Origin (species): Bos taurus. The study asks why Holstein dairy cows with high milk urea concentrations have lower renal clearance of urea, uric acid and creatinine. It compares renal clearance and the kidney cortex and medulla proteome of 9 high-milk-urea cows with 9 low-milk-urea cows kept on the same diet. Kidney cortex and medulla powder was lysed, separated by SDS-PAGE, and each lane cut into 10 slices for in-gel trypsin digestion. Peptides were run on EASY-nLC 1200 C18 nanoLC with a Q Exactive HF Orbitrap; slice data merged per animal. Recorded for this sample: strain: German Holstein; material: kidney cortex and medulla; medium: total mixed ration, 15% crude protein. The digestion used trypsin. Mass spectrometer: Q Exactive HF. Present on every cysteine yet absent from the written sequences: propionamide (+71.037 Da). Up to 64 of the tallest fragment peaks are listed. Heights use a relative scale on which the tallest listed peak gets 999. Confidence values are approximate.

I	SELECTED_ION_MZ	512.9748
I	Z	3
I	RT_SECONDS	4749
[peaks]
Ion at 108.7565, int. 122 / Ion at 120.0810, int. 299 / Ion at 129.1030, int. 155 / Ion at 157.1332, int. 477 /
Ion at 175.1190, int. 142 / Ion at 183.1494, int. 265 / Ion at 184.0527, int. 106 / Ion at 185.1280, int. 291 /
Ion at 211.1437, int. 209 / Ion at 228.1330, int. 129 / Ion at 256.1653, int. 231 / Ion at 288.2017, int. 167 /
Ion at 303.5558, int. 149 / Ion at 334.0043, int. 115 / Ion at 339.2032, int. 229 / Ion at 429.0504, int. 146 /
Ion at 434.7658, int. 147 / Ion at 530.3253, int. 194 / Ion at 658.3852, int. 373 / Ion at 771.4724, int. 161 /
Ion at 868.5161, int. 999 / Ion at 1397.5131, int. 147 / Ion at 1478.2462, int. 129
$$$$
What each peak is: 157.1332: a2 | 175.1190: y1 | 183.1494: PL-CO internal | 185.1280: b2 | 211.1437: PL internal | 228.1330: LN internal | 256.1653: b3 | 288.2017: y2 | 339.2032: PLQ internal | 434.7658: y7++ | 530.3253: y4 | 658.3852: y5 | 771.4724: y6 | 868.5161: y7
Match: ALALNSVPLQLELR, probability 0.99
PTMs: none; Elemental formula: C69H121N19O20; Mass error: -0.6 ppm; Share of listed intensity explained: 75%; Bonds covered: 8 of 13; Protein match: Tumor necrosis factor receptor type 1-associated DEATH domain protein (TRADD, Q2KI74); Location: 106-119; Species: Bos taurus; Precursor neutral mass: 1535.903 Da; Order not fixed by the main ion series: A1-L2, L4-V7, L11-E12